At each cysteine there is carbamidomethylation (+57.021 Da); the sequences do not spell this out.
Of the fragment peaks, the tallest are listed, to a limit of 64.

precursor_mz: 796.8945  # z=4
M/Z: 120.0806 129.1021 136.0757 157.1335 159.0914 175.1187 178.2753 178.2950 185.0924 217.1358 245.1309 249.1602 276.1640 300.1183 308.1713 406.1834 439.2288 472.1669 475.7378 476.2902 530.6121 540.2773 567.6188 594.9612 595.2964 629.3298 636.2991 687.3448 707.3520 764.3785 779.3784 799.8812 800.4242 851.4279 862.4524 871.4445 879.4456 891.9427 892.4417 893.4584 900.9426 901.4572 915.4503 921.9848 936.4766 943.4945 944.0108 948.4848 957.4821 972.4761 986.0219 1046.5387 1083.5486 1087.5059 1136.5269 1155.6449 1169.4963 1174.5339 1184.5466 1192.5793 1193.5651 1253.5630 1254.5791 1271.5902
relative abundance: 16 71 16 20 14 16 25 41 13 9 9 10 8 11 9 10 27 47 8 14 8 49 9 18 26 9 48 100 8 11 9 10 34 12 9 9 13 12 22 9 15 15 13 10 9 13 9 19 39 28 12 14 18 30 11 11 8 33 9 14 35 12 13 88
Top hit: ALKYCAGWADKIHGQTIPSDGDIFTYTR
Probability correct: 0.99
PTMs: only the fixed ones; Elemental formula: C143H214N38O43S; Monoisotopic mass: 3183.5448 Da; Intensity explained: 63%; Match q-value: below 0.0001; From protein: Aldehyde dehydrogenase 1A1 (Aldh1a1, P24549); Position in protein: 129-156; Taxon: Mus musculus; Measured neutral mass: 3183.549 Da; Residues whose order the peaks leave open: A1-Y4, C5-A6, A9-D10, K11-T16
Fragment assignments: y1 (175.12) | y2 (276.16) | y3 (439.23) | y4 (540.28) | y5 (687.34) | y6 (800.42) | y7 (915.45) | y8 (972.48) | y9 (1087.51) | y10 (1174.53) | y11 (1271.59) | y11^2 (636.30) | b4 (476.29) | b6 (707.35) | b7 (764.38) | b8^2 (475.74) | b10 (1136.53) | b16^2 (900.94) | b17^2 (957.48) | y11-H2O (1253.56) | y11-NH3 (1254.58) | b16-H2O^2 (891.94) | b16-NH3^2 (892.44) | b17-H2O^2 (948.48) | b22-NH3^2 (1184.55) | a2 (157.13) | int(PS) (185.09) | int(PSD) (300.12) | int(IHG) (308.17) | int(PSDGD) (472.17) | Imm-F (120.08) | Imm-Y (136.08) | Imm-W (159.09)

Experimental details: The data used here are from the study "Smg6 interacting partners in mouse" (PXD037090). This one is from Mus musculus. Experimental condition: material: chromatoid body from testis; genotype: Smg6 germ-cell conditional knockout (Ngn3-Cre); extract: DDX4 immunoprecipitation (chromatoid body isolation). enzyme=trypsin. The fragmentation method was HCD, and the measurements were made on LTQ Orbitrap Elite.